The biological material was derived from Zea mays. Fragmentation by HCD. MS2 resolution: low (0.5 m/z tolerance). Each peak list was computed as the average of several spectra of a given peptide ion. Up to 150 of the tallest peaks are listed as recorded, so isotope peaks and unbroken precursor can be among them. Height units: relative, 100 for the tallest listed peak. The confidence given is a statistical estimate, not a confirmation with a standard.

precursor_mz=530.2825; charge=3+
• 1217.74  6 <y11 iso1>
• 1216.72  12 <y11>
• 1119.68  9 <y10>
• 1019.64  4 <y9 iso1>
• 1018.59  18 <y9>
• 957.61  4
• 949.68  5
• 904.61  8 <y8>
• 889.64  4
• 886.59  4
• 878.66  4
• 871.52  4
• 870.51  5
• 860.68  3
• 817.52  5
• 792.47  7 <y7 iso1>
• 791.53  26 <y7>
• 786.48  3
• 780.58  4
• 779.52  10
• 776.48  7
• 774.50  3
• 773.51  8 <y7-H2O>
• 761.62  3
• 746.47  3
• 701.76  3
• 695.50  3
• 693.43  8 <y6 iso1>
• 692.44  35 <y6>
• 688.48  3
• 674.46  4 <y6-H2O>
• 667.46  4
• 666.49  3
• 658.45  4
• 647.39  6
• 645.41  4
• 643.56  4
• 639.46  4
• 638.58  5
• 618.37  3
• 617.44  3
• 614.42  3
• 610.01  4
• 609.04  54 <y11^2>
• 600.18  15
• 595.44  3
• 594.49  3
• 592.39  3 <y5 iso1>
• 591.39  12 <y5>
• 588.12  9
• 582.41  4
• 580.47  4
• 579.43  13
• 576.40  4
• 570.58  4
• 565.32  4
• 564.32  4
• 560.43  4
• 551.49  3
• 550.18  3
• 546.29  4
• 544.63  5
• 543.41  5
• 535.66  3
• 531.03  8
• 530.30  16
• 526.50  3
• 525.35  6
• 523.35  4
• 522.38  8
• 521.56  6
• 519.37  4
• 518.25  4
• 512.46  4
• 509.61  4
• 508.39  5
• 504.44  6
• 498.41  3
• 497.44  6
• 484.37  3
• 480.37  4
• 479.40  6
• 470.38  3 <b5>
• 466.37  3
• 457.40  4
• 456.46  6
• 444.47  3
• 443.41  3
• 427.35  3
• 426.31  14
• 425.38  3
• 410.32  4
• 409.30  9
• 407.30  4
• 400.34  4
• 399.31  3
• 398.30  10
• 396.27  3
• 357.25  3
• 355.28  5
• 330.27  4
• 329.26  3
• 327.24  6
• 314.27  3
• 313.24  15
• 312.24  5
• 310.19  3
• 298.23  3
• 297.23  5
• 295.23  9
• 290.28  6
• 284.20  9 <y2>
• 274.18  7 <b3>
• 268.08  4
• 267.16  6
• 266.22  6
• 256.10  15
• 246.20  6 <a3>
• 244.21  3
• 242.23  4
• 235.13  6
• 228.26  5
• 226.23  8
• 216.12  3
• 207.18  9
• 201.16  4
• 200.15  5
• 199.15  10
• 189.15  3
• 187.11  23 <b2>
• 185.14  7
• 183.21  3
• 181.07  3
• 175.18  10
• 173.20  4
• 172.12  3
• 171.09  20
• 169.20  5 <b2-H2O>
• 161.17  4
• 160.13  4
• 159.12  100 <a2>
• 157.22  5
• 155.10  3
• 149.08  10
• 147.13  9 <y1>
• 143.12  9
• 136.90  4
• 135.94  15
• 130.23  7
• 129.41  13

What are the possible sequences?
* SVSVPTNLVTSGYHK 0.99

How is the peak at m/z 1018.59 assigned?
Identity of m/z 1018.59: y9 - the last 9 residues (NLVTSGYHK), charge 1+.

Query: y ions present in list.
y1, y2, y5, y6, y7, y8, y9, y10 and y11.

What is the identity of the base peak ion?
m/z 159.12 = a2; the first 2 residues (SV), charge 1+, minus CO.

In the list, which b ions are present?
b2, b3 and b5.